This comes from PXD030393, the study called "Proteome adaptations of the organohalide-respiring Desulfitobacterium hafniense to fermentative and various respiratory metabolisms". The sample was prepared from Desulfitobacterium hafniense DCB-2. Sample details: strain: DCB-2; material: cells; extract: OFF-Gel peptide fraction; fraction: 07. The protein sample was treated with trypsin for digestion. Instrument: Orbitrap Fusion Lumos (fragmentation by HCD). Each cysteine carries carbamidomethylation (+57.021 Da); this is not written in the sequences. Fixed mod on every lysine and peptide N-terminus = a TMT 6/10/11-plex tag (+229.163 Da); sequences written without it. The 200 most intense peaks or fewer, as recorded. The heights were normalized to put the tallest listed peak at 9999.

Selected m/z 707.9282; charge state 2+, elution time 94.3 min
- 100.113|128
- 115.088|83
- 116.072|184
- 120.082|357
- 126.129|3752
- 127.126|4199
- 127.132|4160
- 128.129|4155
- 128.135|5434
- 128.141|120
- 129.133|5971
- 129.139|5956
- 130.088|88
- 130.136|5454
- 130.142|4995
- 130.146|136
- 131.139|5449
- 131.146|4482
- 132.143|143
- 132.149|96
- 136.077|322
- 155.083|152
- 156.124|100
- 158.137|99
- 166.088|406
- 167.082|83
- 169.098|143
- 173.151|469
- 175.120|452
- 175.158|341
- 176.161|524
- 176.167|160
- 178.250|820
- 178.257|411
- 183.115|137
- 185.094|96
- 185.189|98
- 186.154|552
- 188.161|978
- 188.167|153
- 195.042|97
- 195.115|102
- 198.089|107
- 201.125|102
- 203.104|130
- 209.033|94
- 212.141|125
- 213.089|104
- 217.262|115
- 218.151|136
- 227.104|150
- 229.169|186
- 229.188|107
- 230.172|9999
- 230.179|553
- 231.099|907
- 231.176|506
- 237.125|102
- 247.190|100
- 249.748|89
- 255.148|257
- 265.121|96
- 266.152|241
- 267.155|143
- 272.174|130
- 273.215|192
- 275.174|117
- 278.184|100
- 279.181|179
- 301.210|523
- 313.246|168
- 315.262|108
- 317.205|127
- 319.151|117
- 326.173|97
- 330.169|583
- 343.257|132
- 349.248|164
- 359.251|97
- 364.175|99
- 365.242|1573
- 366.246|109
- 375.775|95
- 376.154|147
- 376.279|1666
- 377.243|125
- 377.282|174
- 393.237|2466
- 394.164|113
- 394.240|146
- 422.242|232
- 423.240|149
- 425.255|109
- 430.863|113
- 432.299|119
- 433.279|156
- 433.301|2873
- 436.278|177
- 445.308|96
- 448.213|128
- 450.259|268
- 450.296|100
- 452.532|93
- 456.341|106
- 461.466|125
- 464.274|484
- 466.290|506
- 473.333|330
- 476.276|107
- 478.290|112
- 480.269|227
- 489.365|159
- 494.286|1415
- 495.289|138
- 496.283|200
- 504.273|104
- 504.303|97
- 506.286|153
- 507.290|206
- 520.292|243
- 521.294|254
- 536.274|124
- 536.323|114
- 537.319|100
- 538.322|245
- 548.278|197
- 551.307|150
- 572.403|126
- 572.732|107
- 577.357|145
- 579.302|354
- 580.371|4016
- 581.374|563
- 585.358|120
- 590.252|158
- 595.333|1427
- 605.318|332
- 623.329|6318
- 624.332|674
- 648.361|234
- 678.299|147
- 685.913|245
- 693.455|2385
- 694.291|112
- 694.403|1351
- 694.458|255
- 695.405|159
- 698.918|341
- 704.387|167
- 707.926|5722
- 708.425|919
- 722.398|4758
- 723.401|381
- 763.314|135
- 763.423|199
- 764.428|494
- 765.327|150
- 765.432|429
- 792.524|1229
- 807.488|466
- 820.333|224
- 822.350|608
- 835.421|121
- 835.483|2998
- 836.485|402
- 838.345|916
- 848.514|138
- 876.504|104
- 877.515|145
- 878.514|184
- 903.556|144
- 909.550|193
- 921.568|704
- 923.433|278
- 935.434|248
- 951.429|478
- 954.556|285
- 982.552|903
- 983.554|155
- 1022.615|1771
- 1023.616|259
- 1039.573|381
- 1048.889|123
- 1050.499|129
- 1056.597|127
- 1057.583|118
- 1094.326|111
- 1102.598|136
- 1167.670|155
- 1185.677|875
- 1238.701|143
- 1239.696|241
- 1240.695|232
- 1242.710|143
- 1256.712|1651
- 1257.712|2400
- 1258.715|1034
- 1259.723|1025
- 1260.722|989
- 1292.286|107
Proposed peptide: YTEVIFGK (0.99)
Mods: only the fixed ones; Elemental formula: C62[13C]8H109N11[15N]2O17; Mass error: +10.2 ppm; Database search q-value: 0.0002; Protein match: DNA polymerase III PolC-type (polC, B8FYI4); Protein positions: 984-991; Organism: Desulfitobacterium hafniense
Ions assigned: 120.082 (F immonium), 126.129 (reporter), 127.126 (reporter), 127.132 (reporter), 128.129 (reporter), 128.135 (reporter), 128.141 (reporter), 129.133 (reporter), 129.139 (reporter), 130.136 (reporter), 130.142 (reporter), 130.146 (reporter), 131.139 (reporter), 131.146 (reporter), 132.143 (reporter 13C), 132.149 (reporter 13C), 136.077 (Y immonium), 203.104 (int TE-28), 213.089 (int TE-18), 230.172 (cleaved tag), 231.099 (int TE), 231.176 (cleaved tag 13C), 330.169 (int TEV), 359.251 (y1-17), 365.242 (a1), 366.246 (a1 13C), 376.279 (y1), 377.282 (y1 13C), 393.237 (b1), 394.240 (b1 13C), 433.301 (y2), 466.290 (a2), 476.276 (b2-18), 494.286 (b2), 495.289 (b2 13C), 580.371 (y3), 581.374 (y3 13C), 595.333 (a3), 605.318 (b3-18), 623.329 (b3), 624.332 (b3 13C), 693.455 (y4), 694.403 (a4), 694.458 (y4 13C), 695.405 (a4 13C), 698.918 (precursor-18^2), 704.387 (b4-18), 707.926 (precursor^2), 708.425 (precursor^2 13C), 722.398 (b4), 723.401 (b4 13C), 792.524 (y5), 807.488 (a5), 835.483 (b5), 836.485 (b5 13C), 903.556 (y6-18), 921.568 (y6), 954.556 (a6), 982.552 (b6), 983.554 (b6 13C), 1022.615 (y7), 1023.616 (y7 13C), 1039.573 (b7)